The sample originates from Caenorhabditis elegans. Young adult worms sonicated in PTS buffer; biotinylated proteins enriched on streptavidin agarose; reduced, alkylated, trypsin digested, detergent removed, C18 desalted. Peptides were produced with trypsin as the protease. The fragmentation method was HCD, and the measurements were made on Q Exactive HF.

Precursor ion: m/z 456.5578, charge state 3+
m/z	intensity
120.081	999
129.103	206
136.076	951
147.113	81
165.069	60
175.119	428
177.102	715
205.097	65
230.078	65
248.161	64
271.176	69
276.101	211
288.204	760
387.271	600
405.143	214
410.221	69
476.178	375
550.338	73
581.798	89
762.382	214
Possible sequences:
  M[Oxidation]QEALDNYVIR, near certain, 99%
Monoisotopic mass: 1366.6551 Da | Error: -2.6 ppm | Measured neutral mass: 1366.652 Da | Residues whose order the peaks leave open: M1-Q2, L5-N7
Peak assignments: immonium Y at 136.076 | y1+ at 175.119 | internal DN at 230.078 | y2-NH3+ at 271.176 | b2+ at 276.101 | y2+ at 288.204 | y3+ at 387.271 | b3+ at 405.143 | b4+ at 476.178 | y4+ at 550.338 | y6-NH3+ at 762.382